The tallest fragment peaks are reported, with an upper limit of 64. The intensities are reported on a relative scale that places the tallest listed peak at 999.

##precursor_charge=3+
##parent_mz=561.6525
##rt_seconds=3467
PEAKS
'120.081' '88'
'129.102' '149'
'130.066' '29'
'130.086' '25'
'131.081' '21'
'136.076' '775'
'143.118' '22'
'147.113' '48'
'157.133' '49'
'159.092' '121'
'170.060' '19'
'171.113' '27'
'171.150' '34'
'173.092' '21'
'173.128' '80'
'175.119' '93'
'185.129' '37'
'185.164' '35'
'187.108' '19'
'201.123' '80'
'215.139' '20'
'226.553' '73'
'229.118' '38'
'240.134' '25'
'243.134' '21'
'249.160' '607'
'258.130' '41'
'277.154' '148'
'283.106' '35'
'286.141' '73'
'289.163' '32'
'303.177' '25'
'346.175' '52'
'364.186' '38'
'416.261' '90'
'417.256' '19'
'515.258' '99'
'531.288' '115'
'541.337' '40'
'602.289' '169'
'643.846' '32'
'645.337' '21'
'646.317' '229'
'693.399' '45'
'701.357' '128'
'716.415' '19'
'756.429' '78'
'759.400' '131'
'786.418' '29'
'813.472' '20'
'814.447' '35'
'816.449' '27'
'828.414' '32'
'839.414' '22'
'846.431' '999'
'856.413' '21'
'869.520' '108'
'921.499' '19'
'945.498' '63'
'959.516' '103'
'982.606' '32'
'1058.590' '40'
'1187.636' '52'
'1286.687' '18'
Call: SAGIKEIGIIVSPENR [0.90]
Mods: none
Elemental formula: C73H127N21O24
Theoretical neutral mass: 1681.9363 Da
Cleavages seen: 7 of 15
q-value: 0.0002
From protein: Glucose-1-phosphate thymidylylransferase, long form (Ferpe_1869, H9UEH5)
Position in protein: 43-58
Order taken from the database: S1-G8, P13-E14
Ions assigned: 175.119: y1, 289.163: y2, 515.258: y4, 258.130: y4^2, 602.289: y5, 701.357: y6, 814.447: y7, 756.429: b8, 869.520: b9, 982.606: b10, 541.337: b11^2, 131.081: a2
Likely also present: YLSIDDIQR (2+, m/z 561.79): 277.154: b2, 303.177: y2, 364.186: b3, 416.261: y3, 531.288: y4, 646.317: y5, 759.400: y6, 846.431: y7, 959.516: y8

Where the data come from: The sample derives from Fervidobacterium pennivorans DSM 9078. Experimental condition: strain: DSM 9078; genome: CP003260. Enzyme: trypsin. Spectrometer: Orbitrap Exploris 480.